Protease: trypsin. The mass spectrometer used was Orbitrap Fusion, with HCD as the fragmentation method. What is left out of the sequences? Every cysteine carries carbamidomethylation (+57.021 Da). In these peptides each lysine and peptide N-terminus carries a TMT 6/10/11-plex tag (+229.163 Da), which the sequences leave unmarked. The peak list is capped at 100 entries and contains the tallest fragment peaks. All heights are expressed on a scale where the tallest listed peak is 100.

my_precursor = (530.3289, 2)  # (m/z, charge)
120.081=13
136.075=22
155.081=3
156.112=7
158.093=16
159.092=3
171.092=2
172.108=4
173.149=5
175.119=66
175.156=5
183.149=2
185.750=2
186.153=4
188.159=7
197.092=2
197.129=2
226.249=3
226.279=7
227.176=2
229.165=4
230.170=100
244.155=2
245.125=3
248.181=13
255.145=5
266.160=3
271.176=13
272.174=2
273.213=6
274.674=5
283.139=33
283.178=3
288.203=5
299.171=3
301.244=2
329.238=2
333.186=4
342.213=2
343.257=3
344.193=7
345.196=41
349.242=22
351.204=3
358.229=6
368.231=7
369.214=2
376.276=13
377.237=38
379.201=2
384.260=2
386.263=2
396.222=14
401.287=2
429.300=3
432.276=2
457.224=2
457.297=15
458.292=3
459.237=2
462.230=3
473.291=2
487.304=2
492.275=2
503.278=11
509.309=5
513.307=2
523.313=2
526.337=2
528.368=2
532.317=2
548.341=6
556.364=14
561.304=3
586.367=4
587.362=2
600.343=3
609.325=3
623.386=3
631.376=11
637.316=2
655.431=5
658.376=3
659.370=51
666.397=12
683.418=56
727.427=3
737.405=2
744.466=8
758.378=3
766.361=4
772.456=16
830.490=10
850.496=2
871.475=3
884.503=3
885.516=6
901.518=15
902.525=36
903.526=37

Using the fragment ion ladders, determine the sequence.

A neutral mass of 1058.643 Da follows from the precursor at m/z 530.3289 with charge 2+.

y ladder, read from the C-terminal end, beginning with water plus a proton (19.018):
y1 175.119: +156.101 = R
y2 288.203: +113.084 = L/I
y3 401.287: +113.084 = L/I
y5 586.367: +185.080 = a gap, perhaps A + N, or G + Q
y6 683.418: +97.051 = P
Last y ion to MH+: 376.23 = F with the terminal +229.16

In the b series, reading runs from the N-terminus and begins at a proton (1.007):
b1 377.237: +376.230 = F with the terminal +229.16
b ion 659.370: +282.133 = a stretch of undetermined residues
b ion 772.456: +113.086 = L/I
Gap between the last b ion and the whole peptide (MH+, less water): 269.18 = a gap, perhaps L/I + R

The steps fix FP<gap 185.080>LLR, where a mass stands for residues that they leave open. Leu and Ile weigh the same, so both are written L.

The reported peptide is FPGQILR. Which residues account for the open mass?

185.080 Da is GQ, whose residues add up to 185.080.
The whole peptide comes to 1058.644 Da, against 1058.643 measured.

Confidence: highly likely, 85%
Peak labels: y1 +R at 175.119, y2 +L at 288.203, y3 +I at 401.287, y5 +GQ at 586.367, y6 +P at 683.418, y6++ at 342.213, b1 +F at 377.237, b4 +PGQ at 659.370, b5 +I at 772.456, y1-NH3 at 158.093, y2-NH3 at 271.176, y3-NH3 at 384.260, y6-NH3 at 666.397, b3-H2O at 513.307, a1 at 349.242, a4 at 631.376, int PGQ at 283.139, int GQI at 299.171, int PGQI at 396.222, int PGQIL at 509.309, immonium F at 120.081, whole tag at 230.170